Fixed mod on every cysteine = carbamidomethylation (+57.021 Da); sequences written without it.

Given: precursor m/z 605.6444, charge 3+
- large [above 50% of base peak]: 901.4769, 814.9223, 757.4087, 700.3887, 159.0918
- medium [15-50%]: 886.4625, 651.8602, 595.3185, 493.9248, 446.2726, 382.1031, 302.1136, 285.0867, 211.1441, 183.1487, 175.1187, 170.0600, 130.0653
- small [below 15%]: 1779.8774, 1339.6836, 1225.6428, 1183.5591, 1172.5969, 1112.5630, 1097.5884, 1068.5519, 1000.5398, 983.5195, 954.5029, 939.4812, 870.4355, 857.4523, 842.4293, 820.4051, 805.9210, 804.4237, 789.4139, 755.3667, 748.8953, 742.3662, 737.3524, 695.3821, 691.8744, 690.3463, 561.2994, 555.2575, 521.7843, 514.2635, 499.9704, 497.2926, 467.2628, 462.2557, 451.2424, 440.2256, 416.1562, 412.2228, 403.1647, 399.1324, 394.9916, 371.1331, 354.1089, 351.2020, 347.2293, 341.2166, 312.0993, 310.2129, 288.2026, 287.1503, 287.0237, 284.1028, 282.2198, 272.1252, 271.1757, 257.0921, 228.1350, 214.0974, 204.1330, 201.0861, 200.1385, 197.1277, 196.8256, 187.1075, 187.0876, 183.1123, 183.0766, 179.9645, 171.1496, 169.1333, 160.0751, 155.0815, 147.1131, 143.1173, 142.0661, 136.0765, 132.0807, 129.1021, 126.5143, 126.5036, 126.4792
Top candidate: WDNPLFRPVEDSAIR [0.99]
PTMs: none; Elemental formula: C82H123N23O24; Theoretical neutral mass: 1813.9111 Da; Precursor mass error: +0.1 ppm; Cleavages seen: 13 of 14; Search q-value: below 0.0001; Source protein: Putative phospholipase (SMACR_07063, A0A8S8ZTS7); Location: 292-306; Species: Sordaria macrospora; Measured neutral mass: 1813.911 Da; Residues whose order the peaks leave open: S12-A13
Annotated peaks:
mz,ion
700.3887,y12++
159.0918,immonium W
757.4087,y13++
814.9223,y14++
446.2726,y4+
211.1441,int(PL)
886.4625,y8+
175.1187,y1+
302.1136,b2+
595.3185,y10++
183.1487,int(PL-CO)
651.8602,y11++
561.2994,y5+
169.1333,int(PV-CO)
197.1277,int(PV)
399.1324,b3-NH3+
748.8953,y13-NH3++
1172.5969,y10-NH3+
467.2628,y12+++
690.3463,y6+
521.7843,y9++
691.8744,y12-NH3++
416.1562,b3+
755.3667,b13-H2O++
805.9210,y14-H2O++
271.1757,y2-NH3+
789.4139,y7+
284.1028,b2-H2O+
288.2026,y2+
Probable second peptide in the scan: NLLQEVYFGK [z=2] - y1+ 147.1131, y2+ 204.1330, b2+ 228.1350, b3+ 341.2166, y3+ 351.2020, y4+ 514.2635, y7+ 870.4355, y8+ 983.5195

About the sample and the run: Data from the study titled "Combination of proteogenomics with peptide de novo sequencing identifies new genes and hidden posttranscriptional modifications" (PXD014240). Species sampled: Sordaria macrospora. Experimental condition: strain: R19027 (wild type); genotype: wild type; genome: PRJNA391581; material: mycelium; time: 7 days; medium: BMM liquid medium; method: trypsin digestion, pH 8. Digestion: trypsin.